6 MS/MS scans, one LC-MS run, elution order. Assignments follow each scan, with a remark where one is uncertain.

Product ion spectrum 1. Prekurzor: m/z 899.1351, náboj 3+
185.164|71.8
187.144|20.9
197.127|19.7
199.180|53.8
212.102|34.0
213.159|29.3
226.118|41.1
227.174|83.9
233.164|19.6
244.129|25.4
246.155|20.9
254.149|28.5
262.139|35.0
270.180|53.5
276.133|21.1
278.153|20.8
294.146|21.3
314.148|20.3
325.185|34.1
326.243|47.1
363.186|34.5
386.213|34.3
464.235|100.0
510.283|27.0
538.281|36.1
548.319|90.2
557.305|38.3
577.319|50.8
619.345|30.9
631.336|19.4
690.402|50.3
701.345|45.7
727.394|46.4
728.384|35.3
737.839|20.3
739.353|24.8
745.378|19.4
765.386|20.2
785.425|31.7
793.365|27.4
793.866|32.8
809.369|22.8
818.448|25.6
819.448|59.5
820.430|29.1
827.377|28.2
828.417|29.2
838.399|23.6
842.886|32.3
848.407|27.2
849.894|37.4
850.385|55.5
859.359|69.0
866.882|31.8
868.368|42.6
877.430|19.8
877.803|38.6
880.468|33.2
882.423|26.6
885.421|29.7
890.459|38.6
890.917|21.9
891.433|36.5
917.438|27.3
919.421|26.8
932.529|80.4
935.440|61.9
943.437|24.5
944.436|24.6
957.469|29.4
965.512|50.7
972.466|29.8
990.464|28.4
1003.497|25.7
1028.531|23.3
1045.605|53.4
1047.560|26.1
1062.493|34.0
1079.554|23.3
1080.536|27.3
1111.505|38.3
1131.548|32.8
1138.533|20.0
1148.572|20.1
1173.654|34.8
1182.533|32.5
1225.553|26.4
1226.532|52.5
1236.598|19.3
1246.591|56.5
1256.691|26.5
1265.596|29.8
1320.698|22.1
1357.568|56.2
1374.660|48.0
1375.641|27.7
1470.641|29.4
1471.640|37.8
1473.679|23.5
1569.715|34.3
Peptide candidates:
1) VIGMHYFSPVDKM(+15.99)QLLEIITTDK via the M+1 peak - confident
Mods: oxidation on M13 | From protein: Trifunctional enzyme subunit alpha, mitochondrial (Hadha, Q64428)
Matched peaks: 185.164 = a2; 213.159 = b2; 244.129 = y2-H2O; 262.139 = y2; 270.180 = b3; 363.186 = y3; 464.235 = y4; 510.283 = a5; 538.281 = b5; 577.319 = y5; 690.402 = y6; 701.345 = b6; 819.448 = y7; 848.407 = b7; 880.468 = y15(2+); 917.438 = b8-H2O; 932.529 = y8; 935.440 = b8; 1045.605 = y9; 1131.548 = b10; 1173.654 = y10; 1246.591 = b11; 1320.698 = y11; 1374.660 = b12

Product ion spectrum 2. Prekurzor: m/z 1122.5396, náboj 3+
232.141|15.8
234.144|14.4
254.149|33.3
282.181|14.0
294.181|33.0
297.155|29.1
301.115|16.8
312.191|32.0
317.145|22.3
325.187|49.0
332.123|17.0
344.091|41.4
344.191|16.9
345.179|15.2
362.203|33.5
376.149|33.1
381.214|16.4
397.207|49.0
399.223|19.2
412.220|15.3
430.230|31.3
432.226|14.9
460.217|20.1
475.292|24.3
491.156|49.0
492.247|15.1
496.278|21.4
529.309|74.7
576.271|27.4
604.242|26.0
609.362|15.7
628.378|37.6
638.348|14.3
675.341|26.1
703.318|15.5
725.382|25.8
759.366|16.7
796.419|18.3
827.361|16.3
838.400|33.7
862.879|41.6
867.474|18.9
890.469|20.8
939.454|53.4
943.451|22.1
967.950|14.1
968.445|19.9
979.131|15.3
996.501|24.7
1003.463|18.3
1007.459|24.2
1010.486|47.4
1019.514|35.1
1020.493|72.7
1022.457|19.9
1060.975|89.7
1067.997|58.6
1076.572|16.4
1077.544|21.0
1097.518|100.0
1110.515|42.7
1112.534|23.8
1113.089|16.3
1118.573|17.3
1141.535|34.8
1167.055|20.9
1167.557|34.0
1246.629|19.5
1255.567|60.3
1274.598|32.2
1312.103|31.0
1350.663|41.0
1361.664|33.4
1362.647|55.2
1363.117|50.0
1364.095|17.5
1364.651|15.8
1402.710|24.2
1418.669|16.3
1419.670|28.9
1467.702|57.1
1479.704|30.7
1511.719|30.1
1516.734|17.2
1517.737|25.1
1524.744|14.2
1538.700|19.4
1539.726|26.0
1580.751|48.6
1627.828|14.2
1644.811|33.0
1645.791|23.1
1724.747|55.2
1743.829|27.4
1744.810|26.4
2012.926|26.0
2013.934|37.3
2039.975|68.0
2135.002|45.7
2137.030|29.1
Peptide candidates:
1) ITQSPLTIC(+125.05)FPEYTGANKYDEAASYIQSK via the M+2 peak - confident
Mods: N-ethylmaleimide on C9
Matched peaks: 234.144 = y2; 294.181 = internal PLT-H2O; 312.191 = internal PLT; 317.145 = internal TQS; 325.187 = b3-H2O; 344.191 = y3-H2O; 345.179 = y3-NH3; 362.203 = y3; 399.223 = internal SPLT; 412.220 = b4-H2O; 430.230 = b4; 475.292 = y4; 492.247 = internal SYIQ; 638.348 = y5; 725.382 = y6; 796.419 = y7; 867.474 = y8; 996.501 = y9; 1010.486 = y18-H2O(2+); 1067.997 = y19(2+); 1141.535 = y20(2+); 1255.567 = y21(2+); 1274.598 = y11; 1312.103 = y22(2+); 1362.647 = y23(2+); 1402.710 = y12; 1467.702 = y25(2+); 1516.734 = y13; 1517.737 = y13 iso1; 1644.811 = y15; 2135.002 = y19

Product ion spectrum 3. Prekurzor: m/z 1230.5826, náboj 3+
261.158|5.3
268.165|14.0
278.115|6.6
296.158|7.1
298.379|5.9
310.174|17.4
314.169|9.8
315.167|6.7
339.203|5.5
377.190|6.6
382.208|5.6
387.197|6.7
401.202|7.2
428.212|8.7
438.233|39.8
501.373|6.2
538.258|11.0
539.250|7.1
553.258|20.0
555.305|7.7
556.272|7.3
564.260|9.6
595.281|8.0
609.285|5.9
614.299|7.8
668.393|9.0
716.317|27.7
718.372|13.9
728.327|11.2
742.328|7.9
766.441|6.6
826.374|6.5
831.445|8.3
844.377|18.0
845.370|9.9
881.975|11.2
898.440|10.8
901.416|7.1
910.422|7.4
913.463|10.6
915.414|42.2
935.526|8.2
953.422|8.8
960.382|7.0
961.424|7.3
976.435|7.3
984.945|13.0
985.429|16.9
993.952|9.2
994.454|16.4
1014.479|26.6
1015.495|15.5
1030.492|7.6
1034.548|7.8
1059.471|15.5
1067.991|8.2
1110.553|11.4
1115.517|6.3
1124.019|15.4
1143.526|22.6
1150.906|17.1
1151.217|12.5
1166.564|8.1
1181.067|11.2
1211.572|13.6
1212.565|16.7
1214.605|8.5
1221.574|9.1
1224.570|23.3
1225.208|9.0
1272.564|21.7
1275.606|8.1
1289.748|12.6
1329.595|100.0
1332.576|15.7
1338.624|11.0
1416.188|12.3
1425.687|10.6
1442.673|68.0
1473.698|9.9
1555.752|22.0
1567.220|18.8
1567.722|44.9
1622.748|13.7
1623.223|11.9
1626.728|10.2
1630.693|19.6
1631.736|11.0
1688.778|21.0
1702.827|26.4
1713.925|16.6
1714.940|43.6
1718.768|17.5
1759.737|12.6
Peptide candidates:
1) EAINQGMDEELER(+0.98)DEKVFLLGEEVAQYDGAYK - unlikely
Matched peaks: 261.158 = internal FL; 296.158 = b3-H2O; 310.174 = y2; 314.169 = b3; 428.212 = b4; 438.233 = y4; 538.258 = b5-H2O; 539.250 = b5-NH3; 553.258 = y5; 556.272 = b5; 595.281 = b6-H2O; 716.317 = y6; 826.374 = y7-H2O; 844.377 = y7; 915.414 = y8; 985.429 = b17-H2O(2+); 994.454 = b17(2+); 1014.479 = y9; 1059.471 = b18-NH3(2+); 1067.991 = b18(2+); 1115.517 = b19-H2O(2+); 1143.526 = y10; 1181.067 = b20(2+); 1221.574 = y21-H2O(2+); 1224.570 = prec-H2O(3+); 1272.564 = y11; 1329.595 = y12; 1338.624 = b23(2+); 1416.188 = y24(2+); 1442.673 = y13; 1473.698 = y25(2+); 1555.752 = y14; 1567.722 = y27(2+); 1622.748 = y28-H2O(2+); 1623.223 = y28-NH3(2+); 1626.728 = b28(2+); 1631.736 = y28(2+); 1688.778 = y29(2+); 1702.827 = y15

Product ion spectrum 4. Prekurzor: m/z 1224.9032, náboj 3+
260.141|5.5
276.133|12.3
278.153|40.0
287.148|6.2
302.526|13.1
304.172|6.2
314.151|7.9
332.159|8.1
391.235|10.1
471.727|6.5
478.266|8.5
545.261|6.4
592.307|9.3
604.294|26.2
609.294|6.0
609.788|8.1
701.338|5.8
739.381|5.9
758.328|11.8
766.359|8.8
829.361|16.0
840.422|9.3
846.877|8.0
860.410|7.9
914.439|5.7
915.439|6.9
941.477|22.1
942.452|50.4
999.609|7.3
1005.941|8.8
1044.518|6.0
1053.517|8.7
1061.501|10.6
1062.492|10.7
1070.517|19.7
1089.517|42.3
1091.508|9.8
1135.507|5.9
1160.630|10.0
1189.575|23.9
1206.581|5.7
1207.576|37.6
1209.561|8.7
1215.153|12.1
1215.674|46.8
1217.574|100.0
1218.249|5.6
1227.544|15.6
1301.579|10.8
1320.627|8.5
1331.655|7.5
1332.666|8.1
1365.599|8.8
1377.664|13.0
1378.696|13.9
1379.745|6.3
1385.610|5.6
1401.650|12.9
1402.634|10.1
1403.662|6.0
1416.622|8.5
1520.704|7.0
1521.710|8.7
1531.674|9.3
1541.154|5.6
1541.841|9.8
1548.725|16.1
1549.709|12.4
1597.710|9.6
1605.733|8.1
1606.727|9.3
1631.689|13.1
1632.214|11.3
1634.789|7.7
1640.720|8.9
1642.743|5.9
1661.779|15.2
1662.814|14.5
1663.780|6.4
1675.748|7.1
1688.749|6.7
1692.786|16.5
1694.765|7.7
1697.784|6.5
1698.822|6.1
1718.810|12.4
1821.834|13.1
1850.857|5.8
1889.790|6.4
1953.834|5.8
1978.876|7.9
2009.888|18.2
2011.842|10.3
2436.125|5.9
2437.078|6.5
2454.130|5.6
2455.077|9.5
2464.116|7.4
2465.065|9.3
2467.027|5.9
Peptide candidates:
1) FRC(+125.05)PEALFQPSFLGMESC(+125.05)GIHETTFNSIMK via the M+2 peak - confident
Mods: N-ethylmaleimide on C3 and N-ethylmaleimide on C18
Matched peaks: 260.141 = y2-H2O; 276.133 = internal FQ; 278.153 = y2; 287.148 = b2-NH3; 304.172 = b2; 314.151 = internal PSF-H2O; 332.159 = internal PSF; 391.235 = y3; 471.727 = b7(2+); 478.266 = y4; 545.261 = b8(2+); 592.307 = y5; 604.294 = y10(2+); 609.294 = b9(2+); 701.338 = b11(2+); 739.381 = y6; 758.328 = b5; 766.359 = b12-NH3(2+); 829.361 = b6; 840.422 = y7; 846.877 = y14(2+); 941.477 = y8; 942.452 = b7; 1070.517 = y9; 1089.517 = b8; 1135.507 = y19(2+); 1189.575 = y10-H2O; 1207.576 = y10; 1217.574 = b9; 1218.249 = prec-H2O(3+); 1227.544 = y21(2+); 1365.599 = b22(2+); 1377.664 = y12; 1401.650 = b11; 1521.710 = y26(2+); 1531.674 = b12-NH3; 1548.725 = b12; 1605.733 = y13; 1606.727 = y13 iso1; 1632.214 = b27-NH3(2+); 1640.720 = b27(2+); 1675.748 = y14-NH3; 1688.749 = b28-NH3(2+); 1692.786 = y14; 1718.810 = b14; 1821.834 = y15; 2009.888 = y17; 2436.125 = y21-H2O; 2437.078 = y21-NH3; 2454.130 = y21; 2464.116 = b20

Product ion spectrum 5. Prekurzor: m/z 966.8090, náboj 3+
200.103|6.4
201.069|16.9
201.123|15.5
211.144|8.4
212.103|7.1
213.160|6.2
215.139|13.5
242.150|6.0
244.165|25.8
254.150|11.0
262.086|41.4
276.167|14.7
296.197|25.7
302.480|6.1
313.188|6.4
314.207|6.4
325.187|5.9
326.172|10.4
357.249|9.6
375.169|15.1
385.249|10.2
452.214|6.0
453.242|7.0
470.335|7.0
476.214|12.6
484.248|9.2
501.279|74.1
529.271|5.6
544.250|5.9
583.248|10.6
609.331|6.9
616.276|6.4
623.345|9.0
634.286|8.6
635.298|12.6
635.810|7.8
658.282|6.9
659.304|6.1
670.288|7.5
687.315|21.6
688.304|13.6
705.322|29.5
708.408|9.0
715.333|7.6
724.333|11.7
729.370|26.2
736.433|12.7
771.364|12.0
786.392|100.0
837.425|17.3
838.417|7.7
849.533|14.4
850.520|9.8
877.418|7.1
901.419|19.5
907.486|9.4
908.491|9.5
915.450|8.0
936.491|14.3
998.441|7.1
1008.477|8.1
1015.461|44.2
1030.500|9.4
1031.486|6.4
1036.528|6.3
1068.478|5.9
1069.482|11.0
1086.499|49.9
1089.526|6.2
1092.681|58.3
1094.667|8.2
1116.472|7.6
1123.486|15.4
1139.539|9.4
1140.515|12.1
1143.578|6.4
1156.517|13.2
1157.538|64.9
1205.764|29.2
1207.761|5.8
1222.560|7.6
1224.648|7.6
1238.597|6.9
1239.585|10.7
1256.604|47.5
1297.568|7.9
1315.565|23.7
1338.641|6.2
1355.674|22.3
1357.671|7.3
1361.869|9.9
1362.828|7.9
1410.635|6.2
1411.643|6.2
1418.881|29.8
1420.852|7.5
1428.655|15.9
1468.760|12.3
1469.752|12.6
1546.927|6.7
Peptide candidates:
1) NM(+15.99)ITGTAPLDGC(+125.05)ILVVAANDGPMPQTR via the M+2 peak - confident
Mods: oxidation on M2 and N-ethylmaleimide on C12
Matched peaks: 211.144 = internal PL; 213.160 = internal LV; 215.139 = internal IT; 242.150 = internal VAA; 262.086 = b2; 276.167 = y2; 326.172 = internal PLD; 375.169 = b3; 476.214 = b4; 484.248 = y4-NH3; 501.279 = y4; 616.276 = b6-H2O; 634.286 = b6; 687.315 = b7-H2O; 705.322 = b7; 724.333 = internal PLDGC(+125.05)I; 729.370 = y6; 786.392 = y7; 901.419 = y8; 998.441 = y9-NH3; 1015.461 = y9; 1086.499 = y10; 1140.515 = y11-NH3; 1157.538 = y11; 1238.597 = y12-H2O; 1239.585 = y12-NH3; 1256.604 = y12; 1315.565 = b12; 1338.641 = y13-NH3; 1355.674 = y13; 1410.635 = b13-H2O; 1411.643 = b13-H2O iso1; 1428.655 = b13; 1468.760 = y14; 1469.752 = y14 iso1

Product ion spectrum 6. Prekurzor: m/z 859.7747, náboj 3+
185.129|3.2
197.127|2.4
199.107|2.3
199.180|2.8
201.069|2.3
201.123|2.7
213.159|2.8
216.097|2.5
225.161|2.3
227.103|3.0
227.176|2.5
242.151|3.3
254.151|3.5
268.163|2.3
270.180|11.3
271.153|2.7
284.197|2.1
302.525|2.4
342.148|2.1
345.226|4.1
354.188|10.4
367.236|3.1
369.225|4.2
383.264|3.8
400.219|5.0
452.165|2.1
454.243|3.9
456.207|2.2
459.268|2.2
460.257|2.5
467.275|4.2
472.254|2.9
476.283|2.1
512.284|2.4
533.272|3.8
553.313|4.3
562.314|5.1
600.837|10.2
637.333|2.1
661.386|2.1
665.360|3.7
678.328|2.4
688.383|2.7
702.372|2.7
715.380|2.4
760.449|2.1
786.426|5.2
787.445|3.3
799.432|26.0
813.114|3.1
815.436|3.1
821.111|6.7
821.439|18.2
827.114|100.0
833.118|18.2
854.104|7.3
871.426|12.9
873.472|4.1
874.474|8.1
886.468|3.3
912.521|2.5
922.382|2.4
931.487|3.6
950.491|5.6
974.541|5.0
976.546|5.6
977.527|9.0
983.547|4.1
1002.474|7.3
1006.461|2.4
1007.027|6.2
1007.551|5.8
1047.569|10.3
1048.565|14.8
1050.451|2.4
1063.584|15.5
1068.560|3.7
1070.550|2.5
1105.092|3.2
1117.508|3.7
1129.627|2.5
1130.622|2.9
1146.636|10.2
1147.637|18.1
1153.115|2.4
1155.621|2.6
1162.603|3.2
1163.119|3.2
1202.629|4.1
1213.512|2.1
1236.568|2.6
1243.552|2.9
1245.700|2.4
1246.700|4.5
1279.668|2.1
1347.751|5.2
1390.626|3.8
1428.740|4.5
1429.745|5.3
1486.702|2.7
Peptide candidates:
1) RNT(+79.97)LLQAELEELRAVVEQTER - probable
Mods: phosphorylation on T3 | Precursor mass error: +2.5 ppm
Matched peaks: 270.180 = internal AVV; 271.153 = b2; 354.188 = b3-H3PO4; 452.165 = b3; 467.275 = b4-H3PO4; 533.272 = y4; 600.837 = y10(2+); 665.360 = y11(2+); 678.328 = b5; 786.426 = y13(2+); 827.114 = prec-H3PO4(3+); 854.104 = prec-NH3(3+); 886.468 = y15(2+); 931.487 = y8; 950.491 = y16(2+); 1006.461 = b8; 1007.027 = y17(2+); 1063.584 = y18(2+); 1070.550 = y9-NH3; 1105.092 = y19-H3PO4(2+); 1153.115 = b20-H3PO4(2+); 1279.668 = b11-H3PO4

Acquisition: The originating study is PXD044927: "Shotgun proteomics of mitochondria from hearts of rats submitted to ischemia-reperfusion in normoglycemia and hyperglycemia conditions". The material is from Rattus norvegicus. Peptides were produced with trypsin as the protease. The mass spectrometer used for acquisition was Q Exactive HF.